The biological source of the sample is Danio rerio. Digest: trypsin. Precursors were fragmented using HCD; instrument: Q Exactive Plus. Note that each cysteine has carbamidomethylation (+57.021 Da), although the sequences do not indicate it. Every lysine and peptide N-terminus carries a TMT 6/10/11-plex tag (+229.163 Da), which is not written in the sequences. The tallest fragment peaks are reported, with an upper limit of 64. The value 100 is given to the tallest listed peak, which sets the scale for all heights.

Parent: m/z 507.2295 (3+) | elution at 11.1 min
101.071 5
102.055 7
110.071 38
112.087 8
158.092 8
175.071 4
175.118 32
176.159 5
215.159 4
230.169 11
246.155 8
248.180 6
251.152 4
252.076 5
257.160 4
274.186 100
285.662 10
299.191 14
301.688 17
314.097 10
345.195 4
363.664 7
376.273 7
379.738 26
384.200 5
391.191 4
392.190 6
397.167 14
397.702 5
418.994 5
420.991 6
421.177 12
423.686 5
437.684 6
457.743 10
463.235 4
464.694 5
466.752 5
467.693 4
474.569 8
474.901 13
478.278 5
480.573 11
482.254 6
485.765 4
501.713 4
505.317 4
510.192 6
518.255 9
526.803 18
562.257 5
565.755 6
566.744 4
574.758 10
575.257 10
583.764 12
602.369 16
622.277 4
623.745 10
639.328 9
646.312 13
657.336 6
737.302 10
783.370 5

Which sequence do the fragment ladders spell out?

The precursor has m/z 507.2295 and charge 3+, which gives a neutral mass of 1518.667 Da.

y ladder as read from the C-terminus, with water plus a proton (19.018) as the base:
y1 175.118: +156.100 = R
y2 274.186: +99.068 = V
y4 518.255: +244.069 = a gap, perhaps D + E, or M(+15.99) + P
y5 646.312: +128.057 = Q
y6 783.370: +137.058 = H
Last y ion to MH+: 736.30 = a stretch that the mass alone does not identify

b series, N-terminal residue first, counted from a proton (1.007):
b1 397.167: +396.160 = S(+79.97) with the terminal +229.16
b3 622.277: +225.110 = a gap, perhaps P + Q
b4 737.302: +115.025 = D

Putting the steps together: S[+79.9663]{225.110}DHQ{244.069}VR. This is not a full sequence.

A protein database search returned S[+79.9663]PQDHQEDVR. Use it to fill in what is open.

- PQ: calculated 225.111, observed 225.110
- ED: calculated 244.070, observed 244.069
The peptide's calculated mass is 1518.667 Da.

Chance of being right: 99%
Ions assigned: {"Q immonium": 101.071, "E immonium": 102.055, "H immonium": 110.071, "R-NH3 immonium": 112.087, "y1-NH3+": 158.092, "y1+": 175.118, "tag ion": 230.169, "y2-NH3+": 257.160, "y2+": 274.186, "y6++": 392.190, "b1+": 397.167, "b5++": 437.684, "p-H3PO4+++": 474.569, "p-H3PO4+++ isotope": 474.901, "b6++": 501.713, "internal DHQE": 510.192, "y4+": 518.255, "y9++": 562.257, "b8-H3PO4++": 574.758, "b8-H3PO4++ isotope": 575.257, "b3+": 622.277, "b8++": 623.745, "b4-H3PO4+": 639.328, "y5+": 646.312, "b4+": 737.302, "y6+": 783.370}